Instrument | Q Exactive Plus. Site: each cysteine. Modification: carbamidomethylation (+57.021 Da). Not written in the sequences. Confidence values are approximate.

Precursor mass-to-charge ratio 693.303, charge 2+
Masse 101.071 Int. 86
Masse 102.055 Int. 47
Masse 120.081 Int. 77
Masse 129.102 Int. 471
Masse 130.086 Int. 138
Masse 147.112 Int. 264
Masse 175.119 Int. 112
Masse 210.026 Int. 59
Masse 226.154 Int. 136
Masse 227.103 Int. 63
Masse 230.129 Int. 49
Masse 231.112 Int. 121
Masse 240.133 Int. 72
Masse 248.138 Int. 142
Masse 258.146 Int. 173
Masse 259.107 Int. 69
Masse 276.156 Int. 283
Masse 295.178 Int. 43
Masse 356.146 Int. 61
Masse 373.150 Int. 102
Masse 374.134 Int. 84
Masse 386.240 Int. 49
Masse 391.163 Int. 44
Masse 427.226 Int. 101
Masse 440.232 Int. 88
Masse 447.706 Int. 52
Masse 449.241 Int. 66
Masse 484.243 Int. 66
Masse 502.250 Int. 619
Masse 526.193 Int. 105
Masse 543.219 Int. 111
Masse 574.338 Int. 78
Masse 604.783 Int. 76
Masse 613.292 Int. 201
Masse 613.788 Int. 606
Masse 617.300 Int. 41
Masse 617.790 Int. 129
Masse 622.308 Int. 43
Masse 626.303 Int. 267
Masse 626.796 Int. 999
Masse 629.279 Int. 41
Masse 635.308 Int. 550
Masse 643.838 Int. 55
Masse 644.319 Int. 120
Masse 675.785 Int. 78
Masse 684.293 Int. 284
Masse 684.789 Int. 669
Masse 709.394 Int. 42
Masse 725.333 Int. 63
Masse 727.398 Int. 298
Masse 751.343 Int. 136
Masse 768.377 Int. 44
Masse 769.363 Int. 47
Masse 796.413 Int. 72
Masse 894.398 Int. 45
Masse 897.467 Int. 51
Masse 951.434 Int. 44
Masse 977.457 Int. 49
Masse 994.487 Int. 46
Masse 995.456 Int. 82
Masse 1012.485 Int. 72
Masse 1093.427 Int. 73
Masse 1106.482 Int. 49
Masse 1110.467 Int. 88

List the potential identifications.
QFDTS[+79.9663]PKPEEK [99%]

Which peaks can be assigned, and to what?
101.071 -> a1 | 102.055 -> E immonium | 120.081 -> F immonium | 129.102 -> y1-18 | 130.086 -> y1-17 | 147.112 -> y1 | 226.154 -> int. PK | 227.103 -> int. PE | 248.138 -> a2 | 258.146 -> y2-18 | 259.107 -> b2-17 | 276.156 -> y2 | 356.146 -> int. PEE | 373.150 -> b3-18 | 374.134 -> b3-17 | 391.163 -> b3 | 447.706 -> y7^2+ | 449.241 -> y8-98^2+ | 484.243 -> y4-18 | 502.250 -> y4 | 629.279 -> y10^2+ | 644.319 -> parent-98^2+ | 684.293 -> parent-18^2+ | 684.789 -> parent-17^2+ | 709.394 -> y6-18 | 727.398 -> y6 | 796.413 -> y7-98 | 894.398 -> y7 | 897.467 -> y8-98 | 977.457 -> y8-18 | 995.456 -> y8 | 1012.485 -> b9-98 | 1093.427 -> b9-17 | 1110.467 -> b9

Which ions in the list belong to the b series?
b3 and b9.

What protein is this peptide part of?
BCLAF1 and THRAP3 family member 3 (Bclaf3, A2AG58), residues 406 to 416.